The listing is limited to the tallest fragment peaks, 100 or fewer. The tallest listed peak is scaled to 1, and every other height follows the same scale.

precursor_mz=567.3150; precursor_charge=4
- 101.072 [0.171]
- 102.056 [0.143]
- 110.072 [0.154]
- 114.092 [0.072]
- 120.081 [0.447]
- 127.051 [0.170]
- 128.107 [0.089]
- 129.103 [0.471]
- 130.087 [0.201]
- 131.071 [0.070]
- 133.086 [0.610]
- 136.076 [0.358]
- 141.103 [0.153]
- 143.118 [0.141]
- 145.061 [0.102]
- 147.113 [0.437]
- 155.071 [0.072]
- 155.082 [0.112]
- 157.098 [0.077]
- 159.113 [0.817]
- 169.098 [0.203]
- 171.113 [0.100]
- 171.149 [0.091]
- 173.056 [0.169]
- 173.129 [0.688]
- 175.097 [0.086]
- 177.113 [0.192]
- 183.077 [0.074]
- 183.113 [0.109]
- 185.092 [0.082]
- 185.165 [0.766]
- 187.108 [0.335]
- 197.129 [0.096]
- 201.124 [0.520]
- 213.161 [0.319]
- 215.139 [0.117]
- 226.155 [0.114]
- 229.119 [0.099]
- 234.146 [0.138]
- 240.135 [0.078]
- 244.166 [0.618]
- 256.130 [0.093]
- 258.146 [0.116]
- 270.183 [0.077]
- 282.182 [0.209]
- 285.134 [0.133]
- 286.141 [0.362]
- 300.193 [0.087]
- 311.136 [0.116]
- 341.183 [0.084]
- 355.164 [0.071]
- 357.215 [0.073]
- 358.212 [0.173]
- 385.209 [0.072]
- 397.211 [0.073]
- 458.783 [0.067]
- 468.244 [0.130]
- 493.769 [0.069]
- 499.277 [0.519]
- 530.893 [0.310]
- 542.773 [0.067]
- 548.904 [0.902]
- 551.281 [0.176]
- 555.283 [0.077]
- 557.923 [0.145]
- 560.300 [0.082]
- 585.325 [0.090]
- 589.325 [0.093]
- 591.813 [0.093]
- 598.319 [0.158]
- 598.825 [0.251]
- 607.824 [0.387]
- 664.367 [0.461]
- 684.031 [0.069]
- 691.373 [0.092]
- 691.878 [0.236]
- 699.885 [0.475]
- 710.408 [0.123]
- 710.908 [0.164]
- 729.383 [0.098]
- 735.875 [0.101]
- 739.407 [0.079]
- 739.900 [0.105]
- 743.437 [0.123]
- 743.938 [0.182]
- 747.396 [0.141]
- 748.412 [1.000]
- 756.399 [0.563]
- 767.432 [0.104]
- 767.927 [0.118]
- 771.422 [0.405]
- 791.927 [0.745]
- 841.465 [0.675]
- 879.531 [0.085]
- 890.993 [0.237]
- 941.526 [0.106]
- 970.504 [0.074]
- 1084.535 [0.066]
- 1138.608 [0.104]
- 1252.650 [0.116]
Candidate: GDIVTVVSPALLDRETLENPK (0.99)
Modified residues: none; Precursor error: +4.1 ppm; Intensity explained: 44%; Backbone bonds with an ion: 15 of 20; Taxon: Homo sapiens; Measured neutral mass: 2265.231 Da
Fragment ions: Imm-E 102.056, y1-H2O+ 129.103, y1-NH3+ 130.087, a2+ 145.061, y1+ 147.113, b2+ 173.056, y2-H2O+ 226.155, y2+ 244.166, internal SPA 256.130, a3+ 258.146, internal PAL 282.182, b3+ 286.141, internal VTV 300.193, y3-NH3+ 341.183, a4+ 357.215, y3+ 358.212, b4+ 385.209, b5-H2O+ 468.244, y8++ 493.769, y13+++ 499.277, y9-NH3++ 542.773, y9++ 551.281, b6+ 585.325, y10-H2O++ 598.825, y10++ 607.824, y11++ 664.367, y12-NH3++ 691.373, y12++ 699.885, y13-H2O++ 739.407, y13-NH3++ 739.900, a8+ 743.437, y13++ 748.412, b8+ 771.422, y14++ 791.927, y15++ 841.465, y16++ 890.993, y17++ 941.526, y9-NH3+ 1084.535

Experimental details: The sample was obtained from Homo sapiens. Conditions of this sample: material: colorectal tissue, microdissected cells (FFPE); clinical group: adenoma. The peptides come from proteins digested with trypsin. Fragmentation method: HCD.